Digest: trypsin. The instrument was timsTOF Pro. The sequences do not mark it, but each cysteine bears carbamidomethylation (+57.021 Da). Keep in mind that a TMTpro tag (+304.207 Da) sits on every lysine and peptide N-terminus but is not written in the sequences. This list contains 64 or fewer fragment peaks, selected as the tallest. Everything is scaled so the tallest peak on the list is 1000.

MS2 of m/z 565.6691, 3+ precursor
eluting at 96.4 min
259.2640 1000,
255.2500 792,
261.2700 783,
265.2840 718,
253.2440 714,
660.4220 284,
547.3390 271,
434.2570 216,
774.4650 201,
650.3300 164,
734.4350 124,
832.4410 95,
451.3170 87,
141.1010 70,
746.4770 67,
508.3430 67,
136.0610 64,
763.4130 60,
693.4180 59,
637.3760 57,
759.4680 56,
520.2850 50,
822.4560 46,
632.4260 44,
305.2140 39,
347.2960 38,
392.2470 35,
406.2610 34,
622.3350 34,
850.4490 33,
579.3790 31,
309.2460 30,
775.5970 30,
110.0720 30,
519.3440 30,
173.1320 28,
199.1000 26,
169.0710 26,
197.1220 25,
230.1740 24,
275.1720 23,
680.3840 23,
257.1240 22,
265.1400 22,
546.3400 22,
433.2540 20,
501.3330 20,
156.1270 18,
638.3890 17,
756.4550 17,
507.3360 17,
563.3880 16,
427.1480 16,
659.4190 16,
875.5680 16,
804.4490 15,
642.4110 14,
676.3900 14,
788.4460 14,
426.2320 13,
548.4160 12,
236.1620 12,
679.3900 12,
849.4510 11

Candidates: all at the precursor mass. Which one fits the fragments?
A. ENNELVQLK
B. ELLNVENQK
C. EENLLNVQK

B. Matching the b and y ions to the spectrum gives 2 for A, 8 for B and 3 for C.

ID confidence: firm
Identified fragments: 660.4220 = b3, 547.3390 = b2, 434.2570 = b1, 774.4650 = b4, 451.3170 = y1, 693.4180 = y3, 822.4560 = y4, 632.4260 = a3, 305.2140 = tag ion, 406.2610 = a1, 579.3790 = y2, 519.3440 = a2, 756.4550 = b4-H2O, 804.4490 = y4-H2O, 642.4110 = b3-H2O, 676.3900 = y3-NH3
Probable co-eluting peptide: SEELSLPEGK, 3+, precursor 566.33. Ions: 508.3430 = y2, 650.3300 = b3, 734.4350 = y4, 763.4130 = b4, 850.4490 = b5